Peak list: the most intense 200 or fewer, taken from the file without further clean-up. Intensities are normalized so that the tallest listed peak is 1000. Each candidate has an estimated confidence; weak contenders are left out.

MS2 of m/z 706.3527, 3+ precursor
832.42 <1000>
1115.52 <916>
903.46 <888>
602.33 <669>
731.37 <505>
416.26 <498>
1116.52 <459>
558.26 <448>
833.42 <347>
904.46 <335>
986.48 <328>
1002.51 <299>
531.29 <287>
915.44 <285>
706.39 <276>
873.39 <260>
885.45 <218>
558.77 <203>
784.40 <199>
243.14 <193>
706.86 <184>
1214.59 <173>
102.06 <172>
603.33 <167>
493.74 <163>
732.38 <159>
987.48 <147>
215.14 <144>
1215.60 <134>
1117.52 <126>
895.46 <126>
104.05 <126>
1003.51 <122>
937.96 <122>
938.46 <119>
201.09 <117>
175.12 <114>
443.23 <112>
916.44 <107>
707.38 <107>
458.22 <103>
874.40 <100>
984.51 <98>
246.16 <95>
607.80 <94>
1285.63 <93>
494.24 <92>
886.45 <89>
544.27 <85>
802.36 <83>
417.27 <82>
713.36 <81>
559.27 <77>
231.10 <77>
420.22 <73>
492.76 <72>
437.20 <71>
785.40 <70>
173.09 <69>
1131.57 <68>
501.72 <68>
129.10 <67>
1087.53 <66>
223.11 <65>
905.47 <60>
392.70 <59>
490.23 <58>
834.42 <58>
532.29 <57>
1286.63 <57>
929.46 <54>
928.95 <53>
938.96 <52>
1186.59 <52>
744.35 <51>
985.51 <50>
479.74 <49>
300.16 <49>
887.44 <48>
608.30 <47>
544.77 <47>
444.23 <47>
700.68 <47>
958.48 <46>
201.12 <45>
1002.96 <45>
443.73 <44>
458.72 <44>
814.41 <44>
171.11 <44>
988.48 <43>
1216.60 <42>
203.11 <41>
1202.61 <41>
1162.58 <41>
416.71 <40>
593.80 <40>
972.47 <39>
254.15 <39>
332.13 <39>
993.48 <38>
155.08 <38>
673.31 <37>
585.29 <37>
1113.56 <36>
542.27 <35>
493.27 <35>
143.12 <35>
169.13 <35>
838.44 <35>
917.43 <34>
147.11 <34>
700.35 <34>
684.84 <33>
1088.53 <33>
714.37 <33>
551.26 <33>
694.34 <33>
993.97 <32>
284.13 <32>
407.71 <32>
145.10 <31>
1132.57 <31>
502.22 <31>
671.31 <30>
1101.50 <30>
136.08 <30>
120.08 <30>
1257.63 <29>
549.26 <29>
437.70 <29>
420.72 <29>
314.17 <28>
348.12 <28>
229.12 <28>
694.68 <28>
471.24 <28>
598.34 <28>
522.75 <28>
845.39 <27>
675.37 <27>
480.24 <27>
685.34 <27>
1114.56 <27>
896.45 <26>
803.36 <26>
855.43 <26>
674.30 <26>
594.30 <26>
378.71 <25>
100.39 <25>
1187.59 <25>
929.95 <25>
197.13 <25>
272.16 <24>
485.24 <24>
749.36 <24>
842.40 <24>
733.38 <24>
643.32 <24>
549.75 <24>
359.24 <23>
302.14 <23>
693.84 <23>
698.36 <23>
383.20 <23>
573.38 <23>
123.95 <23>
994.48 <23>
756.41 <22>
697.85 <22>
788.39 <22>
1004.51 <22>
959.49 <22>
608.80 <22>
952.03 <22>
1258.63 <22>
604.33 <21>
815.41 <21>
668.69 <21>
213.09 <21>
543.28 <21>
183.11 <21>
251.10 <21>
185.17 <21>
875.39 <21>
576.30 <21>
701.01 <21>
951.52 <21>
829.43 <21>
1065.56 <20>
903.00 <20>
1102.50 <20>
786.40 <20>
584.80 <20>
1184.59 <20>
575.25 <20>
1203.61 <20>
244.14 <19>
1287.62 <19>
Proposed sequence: IEAQRDAMAEVATEADGIAR, confident
PTMs: none; Mass error: +6.8 ppm; Bonds covered: 17 of 19; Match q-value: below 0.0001; Source protein: Methyl-accepting chemotaxis protein (DVU_2738, Q727W6); Stretches of unproven order: I1-E2, Q4-R5
Explained peaks: 102.06 immonium E, 104.05 immonium M, 143.12 int VA-CO, 145.10 int AT-CO, 155.08 int AT-H2O, 171.11 int VA, 173.09 int AT, 175.12 y1, 201.09 int EA, 203.11 int TE-CO, 213.09 int TE-H2O, 215.14 a2, 231.10 int TE, 243.14 b2, 244.14 b2 iso1, 246.16 y2, 254.15 int VAT-H2O, 272.16 int VAT, 284.13 int ATE-H2O, 300.16 int AEV, 302.14 int ATE, 314.17 b3, 332.13 int MAE, 359.24 y3, 392.70 b7²⁺, 407.71 y8-H2O²⁺, 416.26 y4, 416.71 y8²⁺, 417.27 y4 iso1, 443.23 y9-H2O²⁺, 443.73 y9-H2O²⁺ iso1, 444.23 y9-H2O²⁺ iso2, 458.22 b8²⁺, 458.72 b8²⁺ iso1, 471.24 int AQRD, 492.76 y10-H2O²⁺, 493.27 y10-H2O²⁺ iso1, 493.74 b9²⁺, 494.24 b9²⁺ iso1, 531.29 y5, 532.29 y5 iso1, 549.26 b10-H2O²⁺, 549.75 b10-NH3²⁺, 558.26 b10²⁺, 558.77 b10²⁺ iso1, 559.27 b10²⁺ iso2, 598.34 b5, 602.33 y6, 603.33 y6 iso1, 604.33 y6 iso2, 607.80 b11²⁺, 608.30 b11²⁺ iso1, 608.80 b11²⁺ iso2, 643.32 b12²⁺, 684.84 b13-H2O²⁺, 685.34 b13-H2O²⁺ iso1, 693.84 b13²⁺, 694.34 b13²⁺ iso1, 700.35 prec-H2O³⁺, 700.68 prec-H2O³⁺ iso1, 701.01 prec-H2O³⁺ iso2, 713.36 b6, 714.37 b6 iso1, 731.37 y7, 732.38 y7 iso1, 733.38 y7 iso2, 749.36 b14-H2O²⁺, 756.41 a7, 784.40 b7, 785.40 b7 iso1, 786.40 b7 iso2, 814.41 y8-H2O, 815.41 y8-H2O iso1, 832.42 y8, 833.42 y8 iso1, 834.42 y8 iso2, 885.45 y9-H2O, 886.45 y9-H2O iso1, 887.44 a8, 903.46 y9, 904.46 y9 iso1, 905.47 y9 iso2, 915.44 b8, 916.44 b8 iso1, 928.95 y18-H2O²⁺, 929.46 y18-H2O²⁺ iso1, 937.96 y18²⁺, 938.46 y18²⁺ iso1, 938.96 y18²⁺ iso2, 958.48 a9, 959.49 a9 iso1, 984.51 y10-H2O, 985.51 y10-H2O iso1, 986.48 b9, 987.48 b9 iso1, 988.48 b9 iso2, 993.48 y19-H2O²⁺, 993.97 y19-H2O²⁺ iso1, 994.48 y19-H2O²⁺ iso2, 1087.53 a10, 1088.53 a10 iso1, 1113.56 y11-H2O, 1114.56 y11-H2O iso1, 1115.52 b10, 1116.52 b10 iso1, 1117.52 b10 iso2, 1131.57 y11, 1132.57 y11 iso1, 1184.59 y12-H2O, 1186.59 a11, 1187.59 a11 iso1, 1202.61 y12, 1203.61 y12 iso1, 1214.59 b11, 1215.60 b11 iso1, 1216.60 b11 iso2, 1257.63 a12, 1258.63 a12 iso1, 1285.63 b12, 1286.63 b12 iso1

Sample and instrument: The study covers Nitratidesulfovibrio vulgaris str. Hildenborough and Methanococcus maripaludis S2. Sample details: material: whole cells; medium: CCMA medium, anaerobic, 37 °C; time: stationary phase. The proteins had been digested by trypsin. Fragmentation was carried out by HCD, with Orbitrap Exploris 480 as the instrument.